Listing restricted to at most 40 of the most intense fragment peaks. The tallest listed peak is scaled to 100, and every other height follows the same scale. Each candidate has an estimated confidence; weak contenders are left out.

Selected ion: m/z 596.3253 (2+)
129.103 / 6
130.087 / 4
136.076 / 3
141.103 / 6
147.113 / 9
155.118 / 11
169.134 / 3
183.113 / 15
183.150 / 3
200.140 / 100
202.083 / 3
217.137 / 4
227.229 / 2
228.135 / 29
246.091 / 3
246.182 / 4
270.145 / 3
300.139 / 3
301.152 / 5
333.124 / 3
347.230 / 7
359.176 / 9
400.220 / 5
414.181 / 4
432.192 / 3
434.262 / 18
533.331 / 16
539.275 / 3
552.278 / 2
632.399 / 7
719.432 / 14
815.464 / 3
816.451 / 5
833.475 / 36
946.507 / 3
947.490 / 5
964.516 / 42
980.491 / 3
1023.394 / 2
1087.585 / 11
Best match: NLMNSVVSTVK
Chance of being right: 99%
Modified residues: none; Chemical formula: C50H90N14O17S; Calculated monoisotopic mass: 1190.6329 Da; Intensity explained: 81%; Protein: Catenin alpha-1 (ctnna1, Q9PVF8); Species: Danio rerio; Residues whose order the peaks leave open: N1-L2
Peaks accounted for: 129.103: y_1-18, 130.087: y_1-17, 147.113: y_1, 200.140: a_2, 202.083: internal NS, 228.135: b_2, 246.091: internal MN, 246.182: y_2, 301.152: internal NSV, 333.124: internal MNS, 347.230: y_3, 359.176: b_3, 400.220: internal NSVV, 432.192: internal MNSV, 434.262: y_4, 533.331: y_5, 632.399: y_6, 719.432: y_7, 815.464: y_8-18, 816.451: y_8-17, 833.475: y_8, 946.507: y_9-18, 947.490: y_9-17, 964.516: y_9

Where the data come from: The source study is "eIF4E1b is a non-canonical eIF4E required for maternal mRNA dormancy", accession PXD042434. Taxonomy: Danio rerio. Proteins were subjected to digestion with trypsin. The experiment used HCD for fragmentation.